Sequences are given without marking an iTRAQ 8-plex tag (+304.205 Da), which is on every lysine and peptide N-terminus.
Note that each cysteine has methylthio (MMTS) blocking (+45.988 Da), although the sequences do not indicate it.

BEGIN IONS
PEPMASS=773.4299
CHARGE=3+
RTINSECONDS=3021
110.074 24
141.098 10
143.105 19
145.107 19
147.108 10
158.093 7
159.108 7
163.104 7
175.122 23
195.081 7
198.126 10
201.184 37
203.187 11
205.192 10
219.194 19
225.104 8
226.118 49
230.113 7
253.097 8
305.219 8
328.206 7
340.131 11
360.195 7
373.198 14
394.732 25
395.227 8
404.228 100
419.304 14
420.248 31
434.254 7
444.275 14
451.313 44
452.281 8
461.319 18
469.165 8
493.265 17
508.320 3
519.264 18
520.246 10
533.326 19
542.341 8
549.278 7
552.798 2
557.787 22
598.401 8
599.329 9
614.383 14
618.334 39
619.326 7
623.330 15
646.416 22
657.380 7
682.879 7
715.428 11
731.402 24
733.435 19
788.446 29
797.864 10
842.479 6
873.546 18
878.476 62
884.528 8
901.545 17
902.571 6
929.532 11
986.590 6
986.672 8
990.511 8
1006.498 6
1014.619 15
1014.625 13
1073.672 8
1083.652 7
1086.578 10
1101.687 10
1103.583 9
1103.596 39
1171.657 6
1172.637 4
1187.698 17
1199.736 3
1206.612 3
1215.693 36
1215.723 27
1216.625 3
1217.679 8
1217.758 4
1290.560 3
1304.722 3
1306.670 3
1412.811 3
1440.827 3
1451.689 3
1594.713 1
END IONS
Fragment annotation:
- y1 +R, 175.122
- y4 +GAT, 404.228
- y7 +IVD, 731.402
- y8 +F, 878.476
- y10 +PQ, 1103.583
- b1 +R, 461.319
- b4 +PTE, 788.446
- b4(2+), 394.732
- b5 +L, 901.545
- b6 +L, 1014.625
- b8 +SN, 1215.693
- b10 +PQ, 1440.827
- y1-17, 158.093
- y10-17, 1086.578
- b5-17, 884.528
- b7-18, 1083.652
- b12-17(2+), 842.479
- a5, 873.546
- a10, 1412.811
- GAT internal, 230.113
Candidate: RPTELLSNPQFIVDGATR
Match confidence: very strong
Mods: only the fixed ones; Elemental formula: C95[13C]7H168N29[15N]O31; Error: -0.8 ppm; Explained intensity: 32%; Bond coverage: 9 of 17; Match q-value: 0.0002; Observed mass: 2317.268 Da

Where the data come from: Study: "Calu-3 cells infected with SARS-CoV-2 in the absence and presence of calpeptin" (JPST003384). This sample is of Homo sapiens origin. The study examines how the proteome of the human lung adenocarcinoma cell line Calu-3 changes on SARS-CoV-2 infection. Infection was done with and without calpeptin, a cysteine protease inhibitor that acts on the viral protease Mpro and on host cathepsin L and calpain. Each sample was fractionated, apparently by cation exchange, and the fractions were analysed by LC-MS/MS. Sample conditions: strain: Calu-3; material: cells. The enzyme used for digestion was trypsin. Instrument | TripleTOF 5600.